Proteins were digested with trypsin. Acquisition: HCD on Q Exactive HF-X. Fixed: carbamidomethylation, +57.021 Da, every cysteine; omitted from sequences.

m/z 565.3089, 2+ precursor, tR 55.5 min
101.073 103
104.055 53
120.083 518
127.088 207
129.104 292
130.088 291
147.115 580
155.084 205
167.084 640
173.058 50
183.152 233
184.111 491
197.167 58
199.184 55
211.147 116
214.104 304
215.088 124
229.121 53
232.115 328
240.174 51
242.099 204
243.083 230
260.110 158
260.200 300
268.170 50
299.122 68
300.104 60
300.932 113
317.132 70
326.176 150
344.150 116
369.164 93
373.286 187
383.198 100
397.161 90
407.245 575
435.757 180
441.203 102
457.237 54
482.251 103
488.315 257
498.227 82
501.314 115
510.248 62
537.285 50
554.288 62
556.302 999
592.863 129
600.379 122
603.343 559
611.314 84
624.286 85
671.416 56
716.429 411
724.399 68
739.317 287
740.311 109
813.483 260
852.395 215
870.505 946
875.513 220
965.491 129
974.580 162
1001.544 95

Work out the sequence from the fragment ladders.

Precursor record: m/z 565.3089 | charge 2+ | neutral mass 1128.603 Da.

y ladder, starting at 19.018 for water plus a proton, read from the C-terminus:
y1 147.115: +128.097 = K
y2 260.200: +113.085 = L/I
y3 373.286: +113.086 = L/I
y4 488.315: +115.029 = D
y5 603.343: +115.028 = D
y6 716.429: +113.086 = L/I
y7 813.483: +97.054 = P
y8 870.505: +57.022 = G
y9 1001.544: +131.039 = M
From the final y ion to the full peptide (MH+): 128.07 = Q

With a proton (1.007) as the starting point, the b ladder from the N-terminus reads:
b2 260.110: +259.103 = perhaps C(+57.02) + V, or M + Q (order unknown)
b3 317.132: +57.022 = G

QMGPLDDLLK, calculated mass 1128.585 Da, is the peptide that was matched. Telling L from I takes more than these masses.

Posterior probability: 0.99
Labelled peaks:
* 556.30 = p-H2O++
* 870.51 = y8
* 147.12 = y1
* 407.25 = y7++
* 603.34 = y5
* 716.43 = y6
* 232.12 = a2
* 260.20 = y2
* 129.10 = y1-H2O
* 130.09 = y1-NH3
* 739.32 = b7-H2O
* 813.48 = y7
* 488.32 = y4
* 183.15 = internal-PL-CO
* 243.08 = b2-NH3
* 127.09 = internal-GP-CO
* 155.08 = internal-GP
* 242.10 = b2-H2O
* 373.29 = y3
* 435.76 = y8++
* 260.11 = b2
* 326.18 = internal-PLD
* 965.49 = b9-H2O
* 344.15 = internal-LDD
* 211.15 = internal-PL
* 101.07 = a1
* 441.20 = internal-PLDD
* 383.20 = internal-GPLD
* 1001.54 = y9
* 397.16 = b4-NH3
* 624.29 = b6-H2O
* 317.13 = b3
* 299.12 = b3-H2O
* 554.29 = internal-PLDDL
* 510.25 = b5-NH3
* 300.10 = b3-NH3
* 457.24 = internal-LDDL
* 104.06 = Imm-M
* 229.12 = internal-LD
* 268.17 = internal-GPL